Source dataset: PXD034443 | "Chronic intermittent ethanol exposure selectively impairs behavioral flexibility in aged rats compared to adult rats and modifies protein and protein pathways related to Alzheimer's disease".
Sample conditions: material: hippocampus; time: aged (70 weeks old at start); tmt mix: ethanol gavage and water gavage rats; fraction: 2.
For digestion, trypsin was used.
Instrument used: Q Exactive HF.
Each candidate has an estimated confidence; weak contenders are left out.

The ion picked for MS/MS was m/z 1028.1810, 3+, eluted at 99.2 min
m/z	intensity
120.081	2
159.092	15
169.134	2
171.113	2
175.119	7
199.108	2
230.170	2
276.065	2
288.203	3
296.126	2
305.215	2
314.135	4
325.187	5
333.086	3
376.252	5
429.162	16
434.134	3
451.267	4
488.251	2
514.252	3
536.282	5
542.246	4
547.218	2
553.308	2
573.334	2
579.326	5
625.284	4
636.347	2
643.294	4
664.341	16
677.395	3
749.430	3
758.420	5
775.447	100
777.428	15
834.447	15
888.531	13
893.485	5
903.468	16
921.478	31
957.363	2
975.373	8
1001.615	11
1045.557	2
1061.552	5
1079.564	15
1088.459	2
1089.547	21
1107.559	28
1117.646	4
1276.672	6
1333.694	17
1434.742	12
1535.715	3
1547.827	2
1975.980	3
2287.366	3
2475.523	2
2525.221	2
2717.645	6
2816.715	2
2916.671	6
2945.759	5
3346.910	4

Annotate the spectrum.
y1 (175.119); y2 (288.203); y3 (451.267); y4 (579.326); y6 (775.447); y7 (888.531); y8 (1001.615); y10 (1276.672); y11 (1333.694); y12 (1434.742); y13 (1547.827); y17 (1975.980); b1 (376.252); b2 (536.282); b3 (664.341); b4 (777.428); b5 (834.447); b6 (921.478); b7 (1107.559); b11 (1535.715); y6-NH3 (758.420); b6-H2O (903.468); b7-H2O (1089.547); a3 (636.347); a4 (749.430); a6 (893.485); a7 (1079.564); int. LG (171.113); int. PT (199.108); int. C(cam)D (276.065); int. PTD-H2O (296.126); int. PTD (314.135); int. PVQ (325.187); int. GC(cam)D (333.086); int. PTDD (429.162); int. TGC(cam)D (434.134); int. PVQY (488.251); int. PTDDL (542.246); int. PTDDLT (643.294); immonium W (159.092); tag ion (305.215)

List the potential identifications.
(tmtpro)-AC(cam)QLGSWPTDDLTGC(cam)DLIPVQYLR, almost certain, 99%